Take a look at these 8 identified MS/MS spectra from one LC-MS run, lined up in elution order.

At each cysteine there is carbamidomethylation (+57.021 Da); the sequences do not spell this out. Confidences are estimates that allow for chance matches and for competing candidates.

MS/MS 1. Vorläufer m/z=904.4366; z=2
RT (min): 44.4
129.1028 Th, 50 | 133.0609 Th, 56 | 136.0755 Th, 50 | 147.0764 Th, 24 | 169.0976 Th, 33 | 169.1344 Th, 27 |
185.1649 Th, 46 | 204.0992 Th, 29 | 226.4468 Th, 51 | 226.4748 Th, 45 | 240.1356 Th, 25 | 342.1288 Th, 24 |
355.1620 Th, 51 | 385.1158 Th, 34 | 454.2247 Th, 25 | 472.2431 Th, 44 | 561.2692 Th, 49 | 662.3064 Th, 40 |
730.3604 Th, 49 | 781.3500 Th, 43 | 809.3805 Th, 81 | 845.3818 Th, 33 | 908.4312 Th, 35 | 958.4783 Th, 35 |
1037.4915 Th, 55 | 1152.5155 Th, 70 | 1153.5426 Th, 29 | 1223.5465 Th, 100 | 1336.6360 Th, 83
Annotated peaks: y5 = 561.2692 | y6 +T = 662.3064 | y7 +F = 809.3805 | y8 +V = 908.4312 | y9 +E = 1037.4915 | y10 +D = 1152.5155 | y11 +A = 1223.5465 | y12 +L = 1336.6360 | b5 = 472.2431 | b4-H2O = 355.1620 | b5-H2O = 454.2247
Interpretation: DGTVVLADEVFTPDSSR
Chance of being right: 99%

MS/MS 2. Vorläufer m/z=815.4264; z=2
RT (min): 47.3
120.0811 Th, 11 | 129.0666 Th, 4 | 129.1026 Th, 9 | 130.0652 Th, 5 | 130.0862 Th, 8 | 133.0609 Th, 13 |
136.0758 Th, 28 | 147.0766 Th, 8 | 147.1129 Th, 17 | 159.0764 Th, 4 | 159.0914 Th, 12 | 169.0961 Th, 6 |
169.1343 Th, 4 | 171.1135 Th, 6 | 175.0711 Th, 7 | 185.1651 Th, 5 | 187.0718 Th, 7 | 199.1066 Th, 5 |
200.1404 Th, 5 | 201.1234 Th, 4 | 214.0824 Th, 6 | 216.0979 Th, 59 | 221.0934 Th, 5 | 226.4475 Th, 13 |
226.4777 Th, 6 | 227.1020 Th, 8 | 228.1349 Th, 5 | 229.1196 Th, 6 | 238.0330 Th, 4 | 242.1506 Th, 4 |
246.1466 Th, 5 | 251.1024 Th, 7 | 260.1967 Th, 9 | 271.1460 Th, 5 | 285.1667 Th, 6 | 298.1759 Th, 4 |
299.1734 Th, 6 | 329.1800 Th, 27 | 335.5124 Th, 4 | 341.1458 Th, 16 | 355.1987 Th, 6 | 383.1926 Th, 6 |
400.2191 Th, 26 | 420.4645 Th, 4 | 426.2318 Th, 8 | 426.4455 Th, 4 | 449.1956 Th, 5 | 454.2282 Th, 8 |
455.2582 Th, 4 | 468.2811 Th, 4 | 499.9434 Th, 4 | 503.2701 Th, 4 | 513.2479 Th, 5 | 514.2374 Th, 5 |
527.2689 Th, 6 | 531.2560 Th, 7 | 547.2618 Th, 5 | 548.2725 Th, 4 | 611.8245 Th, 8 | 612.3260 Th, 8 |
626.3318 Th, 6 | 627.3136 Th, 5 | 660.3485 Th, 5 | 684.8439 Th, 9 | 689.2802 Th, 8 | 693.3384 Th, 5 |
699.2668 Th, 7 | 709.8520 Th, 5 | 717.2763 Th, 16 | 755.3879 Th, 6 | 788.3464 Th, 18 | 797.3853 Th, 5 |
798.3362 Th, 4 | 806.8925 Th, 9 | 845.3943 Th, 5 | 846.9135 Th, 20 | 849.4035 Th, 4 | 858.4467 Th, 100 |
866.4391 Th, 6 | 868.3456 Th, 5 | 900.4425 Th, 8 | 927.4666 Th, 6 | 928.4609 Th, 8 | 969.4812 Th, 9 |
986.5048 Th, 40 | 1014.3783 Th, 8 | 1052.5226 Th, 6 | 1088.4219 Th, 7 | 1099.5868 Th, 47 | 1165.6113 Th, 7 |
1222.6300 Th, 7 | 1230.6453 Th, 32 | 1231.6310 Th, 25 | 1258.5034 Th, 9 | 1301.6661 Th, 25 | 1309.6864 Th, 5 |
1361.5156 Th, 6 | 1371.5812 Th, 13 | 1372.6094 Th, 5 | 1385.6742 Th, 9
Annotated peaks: y4 = 547.2618 | y5 +I = 660.3485 | y7 +PT = 858.4467 | y8 +Q = 986.5048 | y9 +L = 1099.5868 | y11 +AM = 1301.6661 | b2 +TN = 216.0979 | b3 +L = 329.1800 | b4 +A = 400.2191 | b5 +M = 531.2560 | y8-NH3 = 969.4812 | b4-NH3 = 383.1926 | b5-H2O = 513.2479 | b5-NH3 = 514.2374 | b6-H2O = 626.3318 | b6-NH3 = 627.3136 | internal-EG-CO = 159.0764 | internal-PT-CO = 171.1135 | internal-EG = 187.0718 | internal-PT = 199.1066 | internal-NL-CO = 200.1404 | internal-NL = 228.1349 | internal-LQ = 242.1506 | internal-NLA = 299.1734 | imm W = 159.0914
Interpretation: TNLAMLQPTIEGWR
Chance of being right: 99%

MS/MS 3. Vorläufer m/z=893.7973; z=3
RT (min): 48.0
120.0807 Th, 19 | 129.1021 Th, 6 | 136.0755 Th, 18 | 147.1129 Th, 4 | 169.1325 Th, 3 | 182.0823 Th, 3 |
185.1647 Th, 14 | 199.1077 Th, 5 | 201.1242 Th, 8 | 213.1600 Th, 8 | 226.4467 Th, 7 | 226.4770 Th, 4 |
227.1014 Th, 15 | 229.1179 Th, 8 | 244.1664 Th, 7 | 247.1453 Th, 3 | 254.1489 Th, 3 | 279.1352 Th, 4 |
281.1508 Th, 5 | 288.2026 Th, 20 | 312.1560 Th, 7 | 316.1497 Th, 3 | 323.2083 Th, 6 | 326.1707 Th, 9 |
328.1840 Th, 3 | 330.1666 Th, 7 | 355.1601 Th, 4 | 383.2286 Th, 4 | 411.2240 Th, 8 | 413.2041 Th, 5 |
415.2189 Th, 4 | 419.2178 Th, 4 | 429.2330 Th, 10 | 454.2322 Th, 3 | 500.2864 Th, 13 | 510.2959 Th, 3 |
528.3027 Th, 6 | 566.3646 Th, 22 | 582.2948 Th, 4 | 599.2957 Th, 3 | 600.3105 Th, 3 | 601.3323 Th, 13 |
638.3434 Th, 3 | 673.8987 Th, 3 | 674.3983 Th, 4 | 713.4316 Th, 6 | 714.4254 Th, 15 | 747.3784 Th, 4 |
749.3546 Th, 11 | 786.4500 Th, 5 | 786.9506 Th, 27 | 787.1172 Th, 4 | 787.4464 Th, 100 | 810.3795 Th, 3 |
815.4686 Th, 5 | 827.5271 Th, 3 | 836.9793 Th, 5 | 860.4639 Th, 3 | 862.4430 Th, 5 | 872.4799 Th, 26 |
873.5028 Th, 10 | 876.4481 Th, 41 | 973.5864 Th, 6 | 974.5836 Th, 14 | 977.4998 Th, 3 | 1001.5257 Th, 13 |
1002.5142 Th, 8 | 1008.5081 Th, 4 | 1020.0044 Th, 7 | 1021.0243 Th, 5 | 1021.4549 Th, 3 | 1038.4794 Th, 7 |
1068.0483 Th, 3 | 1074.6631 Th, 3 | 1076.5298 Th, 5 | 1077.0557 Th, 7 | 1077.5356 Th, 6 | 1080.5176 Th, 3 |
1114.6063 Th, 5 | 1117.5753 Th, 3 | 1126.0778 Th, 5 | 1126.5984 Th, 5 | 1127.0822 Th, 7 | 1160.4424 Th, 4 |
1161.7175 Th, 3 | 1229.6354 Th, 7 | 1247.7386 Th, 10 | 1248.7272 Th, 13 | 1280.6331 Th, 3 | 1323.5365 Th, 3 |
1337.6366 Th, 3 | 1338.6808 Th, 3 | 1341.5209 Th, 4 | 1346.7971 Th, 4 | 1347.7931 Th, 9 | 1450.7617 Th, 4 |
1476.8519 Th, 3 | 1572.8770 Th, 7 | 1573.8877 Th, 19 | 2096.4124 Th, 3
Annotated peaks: y2 +IR = 288.2026 | y4 +PD = 500.2864 | y5 +T = 601.3323 | y6 +L = 714.4254 | y7 +T = 815.4686 | y8 +G = 872.4799 | y9 +E = 1001.5257 | y10 +L = 1114.6063 | y11 +D = 1229.6354 | y19 2+ = 1020.0044 | y20 2+ +L = 1076.5298 | y21 2+ +V = 1126.0778 | b2 +LD = 229.1179 | b3 +T = 330.1666 | b4 +V = 429.2330 | b5 +V = 528.3027 | b12 = 1280.6331 | b14 +GI = 1450.7617 | y20-NH3 2+ = 1068.0483 | y21-NH3 2+ = 1117.5753 | b3-H2O = 312.1560 | b4-H2O = 411.2240 | b5-H2O = 510.2959 | a2 = 201.1242 | internal-DTV = 316.1497 | internal-PDI = 326.1707 | internal-DTVV = 415.2189
Interpretation: LDTVVLSTQHADGIDLEGTLTPDIR
Chance of being right: 99%

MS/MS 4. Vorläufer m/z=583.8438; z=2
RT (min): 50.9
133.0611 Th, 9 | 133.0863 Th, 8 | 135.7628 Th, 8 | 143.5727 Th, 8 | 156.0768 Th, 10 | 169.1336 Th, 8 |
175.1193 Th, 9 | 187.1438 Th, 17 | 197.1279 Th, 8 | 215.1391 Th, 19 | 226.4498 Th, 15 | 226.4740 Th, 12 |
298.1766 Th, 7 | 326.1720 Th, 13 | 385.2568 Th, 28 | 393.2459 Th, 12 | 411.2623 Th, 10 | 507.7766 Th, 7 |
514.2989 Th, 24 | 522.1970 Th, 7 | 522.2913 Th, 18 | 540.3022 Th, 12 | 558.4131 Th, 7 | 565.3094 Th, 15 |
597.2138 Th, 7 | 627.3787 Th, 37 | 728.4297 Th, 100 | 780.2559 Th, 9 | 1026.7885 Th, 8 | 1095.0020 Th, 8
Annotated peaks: y1 +R = 175.1193 | y3 +PI = 385.2568 | y4 +E = 514.2989 | y5 +I = 627.3787 | y6 +T = 728.4297 | b3 +[-17.0265]-QLT = 326.1720 | b5 +IT = 540.3022 | b5-H2O = 522.2913 | a2 = 197.1279 | a3 = 298.1766 | internal-LT-CO = 187.1438 | internal-LT = 215.1391
Interpretation: [-17.0265]-QLTITIEPIR
Chance of being right: 99%

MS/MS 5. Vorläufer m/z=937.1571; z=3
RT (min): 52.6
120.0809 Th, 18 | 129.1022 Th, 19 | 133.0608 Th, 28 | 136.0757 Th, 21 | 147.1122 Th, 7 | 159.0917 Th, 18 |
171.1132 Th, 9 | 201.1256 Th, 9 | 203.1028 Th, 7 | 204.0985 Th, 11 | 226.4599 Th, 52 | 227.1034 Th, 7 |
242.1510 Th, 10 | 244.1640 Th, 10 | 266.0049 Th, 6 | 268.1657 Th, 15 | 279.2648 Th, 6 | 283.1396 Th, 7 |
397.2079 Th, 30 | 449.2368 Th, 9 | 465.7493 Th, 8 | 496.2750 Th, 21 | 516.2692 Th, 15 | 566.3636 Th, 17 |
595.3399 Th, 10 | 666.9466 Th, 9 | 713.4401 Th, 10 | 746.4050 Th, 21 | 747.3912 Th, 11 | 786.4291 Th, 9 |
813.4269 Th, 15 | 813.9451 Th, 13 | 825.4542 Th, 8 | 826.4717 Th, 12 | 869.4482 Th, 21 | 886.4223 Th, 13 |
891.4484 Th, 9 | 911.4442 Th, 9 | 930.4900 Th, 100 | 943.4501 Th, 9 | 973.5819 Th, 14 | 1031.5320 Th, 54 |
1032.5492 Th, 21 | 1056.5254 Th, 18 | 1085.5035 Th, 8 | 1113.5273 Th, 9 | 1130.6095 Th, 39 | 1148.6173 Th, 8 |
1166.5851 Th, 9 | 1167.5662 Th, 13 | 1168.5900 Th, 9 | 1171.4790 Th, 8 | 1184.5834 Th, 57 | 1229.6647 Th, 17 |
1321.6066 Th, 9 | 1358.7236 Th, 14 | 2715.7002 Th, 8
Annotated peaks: y1 +K = 147.1122 | y5 = 449.2368 | y8 +PLS = 746.4050 | y10 +PS = 930.4900 | y10 2+ = 465.7493 | y11 +T = 1031.5320 | y11 2+ = 516.2692 | y12 +V = 1130.6095 | y13 +V = 1229.6647 | y14 +E = 1358.7236 | y17 2+ +PGL = 813.4269 | b2 +GI = 171.1132 | b8 = 943.4501 | b9 +L = 1056.5254 | b10 +Q = 1184.5834 | b19 2+ = 1032.5492 | y1-H2O = 129.1022 | y2-NH3 = 201.1256 | b4-NH3 = 397.2079 | b10-H2O = 1166.5851 | b10-NH3 = 1167.5662 | internal-LQ = 242.1510 | internal-PGL = 268.1657 | internal-QPG = 283.1396 | internal-PGLEV = 496.2750 | imm W = 159.0917
Interpretation: GIKDWDDLLQPGLEVVTPSPLSSGSAK
Chance of being right: 90%

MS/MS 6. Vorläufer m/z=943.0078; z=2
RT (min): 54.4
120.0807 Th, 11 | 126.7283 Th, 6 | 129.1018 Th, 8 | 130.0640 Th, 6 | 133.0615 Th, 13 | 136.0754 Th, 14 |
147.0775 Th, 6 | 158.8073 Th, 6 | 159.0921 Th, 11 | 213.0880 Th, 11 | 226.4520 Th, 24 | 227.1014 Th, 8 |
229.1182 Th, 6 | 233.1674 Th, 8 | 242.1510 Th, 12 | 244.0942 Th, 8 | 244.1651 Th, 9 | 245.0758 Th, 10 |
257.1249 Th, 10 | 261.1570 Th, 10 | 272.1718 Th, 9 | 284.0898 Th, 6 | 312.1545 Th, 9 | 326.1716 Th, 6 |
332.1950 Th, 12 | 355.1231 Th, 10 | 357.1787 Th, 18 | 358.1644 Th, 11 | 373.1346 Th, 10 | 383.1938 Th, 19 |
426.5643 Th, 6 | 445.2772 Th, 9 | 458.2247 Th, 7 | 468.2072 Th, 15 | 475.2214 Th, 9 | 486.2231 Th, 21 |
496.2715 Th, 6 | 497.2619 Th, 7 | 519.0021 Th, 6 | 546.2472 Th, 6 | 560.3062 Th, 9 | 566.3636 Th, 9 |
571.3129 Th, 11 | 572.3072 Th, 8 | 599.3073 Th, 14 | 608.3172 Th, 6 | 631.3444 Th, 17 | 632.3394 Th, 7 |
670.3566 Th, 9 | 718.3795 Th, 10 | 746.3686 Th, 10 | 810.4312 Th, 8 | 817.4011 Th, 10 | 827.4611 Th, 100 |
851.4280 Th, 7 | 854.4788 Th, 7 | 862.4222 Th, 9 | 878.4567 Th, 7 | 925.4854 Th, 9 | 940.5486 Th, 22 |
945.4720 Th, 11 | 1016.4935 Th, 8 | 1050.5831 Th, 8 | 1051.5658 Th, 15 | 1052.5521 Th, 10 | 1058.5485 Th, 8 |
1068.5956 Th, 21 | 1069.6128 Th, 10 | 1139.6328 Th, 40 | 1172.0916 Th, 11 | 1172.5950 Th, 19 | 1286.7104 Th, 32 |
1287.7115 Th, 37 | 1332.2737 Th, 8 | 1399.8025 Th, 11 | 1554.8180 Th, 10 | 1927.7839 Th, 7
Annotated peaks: y2 +NK = 261.1570 | y3 +A = 332.1950 | y4 +I = 445.2772 | y5 +D = 560.3062 | y6 +A = 631.3444 | y8 +PV = 827.4611 | y9 +I = 940.5486 | y10 +Q = 1068.5956 | y11 +A = 1139.6328 | y12 +F = 1286.7104 | y13 +L = 1399.8025 | b3 +AGL = 242.1510 | b4 +D = 357.1787 | b5 +E = 486.2231 | b6 +L = 599.3073 | b7 +F = 746.3686 | b8 +A = 817.4011 | b9 +Q = 945.4720 | b10 +I = 1058.5485 | y1-H2O = 129.1018 | y8-NH3 = 810.4312 | y10-H2O = 1050.5831 | y10-NH3 = 1051.5658 | b5-H2O = 468.2072 | a5 = 458.2247 | a6 = 571.3129 | a7 = 718.3795 | internal-LD = 229.1182 | internal-DE = 245.0758 | internal-LDE = 358.1644 | internal-PVAD = 383.1938 | imm F = 120.0807 | y12 M+1 = 1287.7115
Interpretation: AGLDELFAQIPVADIANK
Chance of being right: 99%

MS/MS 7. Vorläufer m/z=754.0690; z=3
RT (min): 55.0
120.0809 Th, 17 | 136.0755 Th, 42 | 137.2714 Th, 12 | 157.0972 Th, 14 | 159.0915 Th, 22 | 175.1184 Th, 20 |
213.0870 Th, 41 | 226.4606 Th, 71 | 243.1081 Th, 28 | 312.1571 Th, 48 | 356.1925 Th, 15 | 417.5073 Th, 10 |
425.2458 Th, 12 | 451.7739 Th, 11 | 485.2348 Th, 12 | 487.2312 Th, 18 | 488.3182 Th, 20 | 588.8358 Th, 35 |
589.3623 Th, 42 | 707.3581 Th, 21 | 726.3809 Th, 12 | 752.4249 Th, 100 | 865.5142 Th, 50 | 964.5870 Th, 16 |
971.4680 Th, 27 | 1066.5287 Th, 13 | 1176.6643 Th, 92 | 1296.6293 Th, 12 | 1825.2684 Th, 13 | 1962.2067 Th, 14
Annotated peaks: y1 +R = 175.1184 | y4 +SLL = 488.3182 | y5 +T = 589.3623 | y6 +Y = 752.4249 | y7 +L = 865.5142 | y8 +V = 964.5870 | y10 +PD = 1176.6643 | y10 2+ = 588.8358 | b3 +GGQ = 243.1081 | b4 +L = 356.1925 | b5 +M = 487.2312 | b10 = 971.4680 | b13 +LPD = 1296.6293 | b11-H2O = 1066.5287 | internal-GV = 157.0972 | internal-PD = 213.0870 | internal-PDV = 312.1571 | imm Y = 136.0755
Interpretation: GGQLMAEQGVLPDVLYTSLLR
Chance of being right: 99%

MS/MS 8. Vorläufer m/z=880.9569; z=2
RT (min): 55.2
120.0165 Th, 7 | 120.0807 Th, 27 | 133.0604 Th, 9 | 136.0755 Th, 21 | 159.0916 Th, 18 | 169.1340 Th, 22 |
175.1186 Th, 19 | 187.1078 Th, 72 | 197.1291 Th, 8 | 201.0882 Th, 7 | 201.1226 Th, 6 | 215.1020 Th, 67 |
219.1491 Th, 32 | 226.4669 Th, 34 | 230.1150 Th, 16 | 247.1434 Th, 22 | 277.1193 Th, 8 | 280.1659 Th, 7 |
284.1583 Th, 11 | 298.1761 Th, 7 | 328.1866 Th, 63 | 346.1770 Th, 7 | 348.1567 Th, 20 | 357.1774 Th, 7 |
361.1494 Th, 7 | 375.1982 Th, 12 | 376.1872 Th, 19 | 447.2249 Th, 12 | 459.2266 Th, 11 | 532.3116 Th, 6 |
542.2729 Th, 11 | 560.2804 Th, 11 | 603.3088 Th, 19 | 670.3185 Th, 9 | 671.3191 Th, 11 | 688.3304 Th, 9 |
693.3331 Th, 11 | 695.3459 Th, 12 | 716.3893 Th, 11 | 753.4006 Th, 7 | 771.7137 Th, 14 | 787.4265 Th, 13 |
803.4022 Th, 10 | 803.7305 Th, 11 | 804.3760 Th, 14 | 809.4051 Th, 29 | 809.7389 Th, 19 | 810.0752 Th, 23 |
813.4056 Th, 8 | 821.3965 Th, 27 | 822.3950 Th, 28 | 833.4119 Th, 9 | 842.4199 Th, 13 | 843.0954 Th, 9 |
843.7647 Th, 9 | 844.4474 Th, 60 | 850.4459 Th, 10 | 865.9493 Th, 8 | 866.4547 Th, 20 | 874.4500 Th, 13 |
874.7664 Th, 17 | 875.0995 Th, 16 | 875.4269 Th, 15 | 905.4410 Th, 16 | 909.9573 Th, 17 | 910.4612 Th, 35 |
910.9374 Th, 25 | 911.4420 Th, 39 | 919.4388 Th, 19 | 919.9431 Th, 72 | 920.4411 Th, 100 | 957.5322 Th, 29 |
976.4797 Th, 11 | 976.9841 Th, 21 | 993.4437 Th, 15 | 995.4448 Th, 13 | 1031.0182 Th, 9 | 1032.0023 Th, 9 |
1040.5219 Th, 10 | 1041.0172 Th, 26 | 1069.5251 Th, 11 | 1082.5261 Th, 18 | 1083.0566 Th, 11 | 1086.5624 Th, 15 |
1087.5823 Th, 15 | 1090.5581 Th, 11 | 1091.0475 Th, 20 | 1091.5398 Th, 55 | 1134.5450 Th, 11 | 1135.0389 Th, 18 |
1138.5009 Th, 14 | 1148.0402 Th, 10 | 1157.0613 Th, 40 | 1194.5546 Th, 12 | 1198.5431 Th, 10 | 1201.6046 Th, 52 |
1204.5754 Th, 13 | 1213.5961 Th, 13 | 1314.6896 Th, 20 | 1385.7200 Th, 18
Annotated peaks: y1 +R = 175.1186 | y3 +EA = 375.1982 | y5 +VE = 603.3088 | y6 +I = 716.3893 | y7 +A = 787.4265 | y8 +G = 844.4474 | y9 +L = 957.5322 | y10 +E = 1086.5624 | y11 +D = 1201.6046 | y12 +L = 1314.6896 | y13 +A = 1385.7200 | b2 +VF = 247.1434 | b3 +E = 376.1872 | b4 +A = 447.2249 | b7 +LDE = 804.3760 | a2 = 219.1491 | internal-FEA = 348.1567 | imm F = 120.0807
Interpretation: VFEALDELGAIVEEAR
Chance of being right: 99%

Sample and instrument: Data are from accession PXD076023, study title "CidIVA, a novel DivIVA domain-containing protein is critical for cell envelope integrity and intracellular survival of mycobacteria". The study examines the function of DivIVA-domain proteins of Mycobacterium smegmatis, here the interaction partners of Msm5083 in lipid biogenesis. Anti-FLAG immunoprecipitates from a strain expressing 3XFLAG-tagged Msm5083 and from a control strain carrying the empty 3XFLAG vector, both grown 12 h, were compared in four biological replicates each. Sample details: organism: Mycobacterium smegmatis; material: cell lysate immunoprecipitate; treatment: anti-FLAG pull-down; time: 12 h growth. Enzymatic digestion was performed using trypsin. Instrument = orbitrap; fragmentation = HCD.